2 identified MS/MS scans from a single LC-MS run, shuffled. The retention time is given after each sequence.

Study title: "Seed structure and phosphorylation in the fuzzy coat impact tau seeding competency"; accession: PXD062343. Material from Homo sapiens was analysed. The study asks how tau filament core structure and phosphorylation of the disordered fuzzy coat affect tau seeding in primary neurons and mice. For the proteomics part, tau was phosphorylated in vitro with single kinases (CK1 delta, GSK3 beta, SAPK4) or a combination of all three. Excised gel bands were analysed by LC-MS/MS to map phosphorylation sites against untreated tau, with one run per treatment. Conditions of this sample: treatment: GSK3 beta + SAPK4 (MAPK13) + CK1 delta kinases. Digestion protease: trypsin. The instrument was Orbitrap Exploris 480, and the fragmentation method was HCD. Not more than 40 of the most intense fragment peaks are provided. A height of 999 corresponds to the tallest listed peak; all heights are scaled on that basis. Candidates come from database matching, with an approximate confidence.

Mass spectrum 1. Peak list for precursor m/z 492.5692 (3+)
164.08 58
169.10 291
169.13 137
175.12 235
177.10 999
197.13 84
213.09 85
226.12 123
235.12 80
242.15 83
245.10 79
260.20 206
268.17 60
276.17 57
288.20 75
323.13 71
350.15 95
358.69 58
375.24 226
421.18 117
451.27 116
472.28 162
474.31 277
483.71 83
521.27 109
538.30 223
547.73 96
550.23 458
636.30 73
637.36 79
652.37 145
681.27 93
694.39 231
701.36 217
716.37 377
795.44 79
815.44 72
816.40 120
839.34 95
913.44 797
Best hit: (+26)-HADAEMTGYVVTR
Match probability: 85%
Alternative assignments: another sequence or form, 15%
Interpreted peaks:
b1	164.08
y1	175.12
b2	235.12
y2	276.17
b3	350.15
y3	375.24
b4	421.18
y4	474.31
b5	550.23
y5	637.36
b6	681.27
y6	694.39
y7	795.44
b8	839.34
Elution time: 23.2 minutes

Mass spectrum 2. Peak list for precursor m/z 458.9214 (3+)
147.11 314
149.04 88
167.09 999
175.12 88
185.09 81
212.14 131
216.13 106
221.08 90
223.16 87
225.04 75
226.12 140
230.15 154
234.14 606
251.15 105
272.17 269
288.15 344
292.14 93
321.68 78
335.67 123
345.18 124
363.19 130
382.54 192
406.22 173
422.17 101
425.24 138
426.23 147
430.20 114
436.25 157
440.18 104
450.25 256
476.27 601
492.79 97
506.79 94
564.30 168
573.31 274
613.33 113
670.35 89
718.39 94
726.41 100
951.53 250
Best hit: TKH(cam)PQLHIESK
Match probability: 90%
Interpreted peaks:
y1	147.11
b2-H2O	212.14
y2-H2O	216.13
int LH-CO	223.16
int PQ	226.12
b2	230.15
y2	234.14
int LH	251.15
int H(cam)P	292.14
y3-H2O	345.18
y3	363.19
y9^3	382.54
b3-H2O	406.22
y10^3	425.24
b7^2	450.25
y4	476.27
b8^2	506.79
y9-H2O^2	564.30
y9^2	573.31
y5	613.33
int PQLHIE	718.39
y6	726.41
y8	951.53
Elution time: 10.2 minutes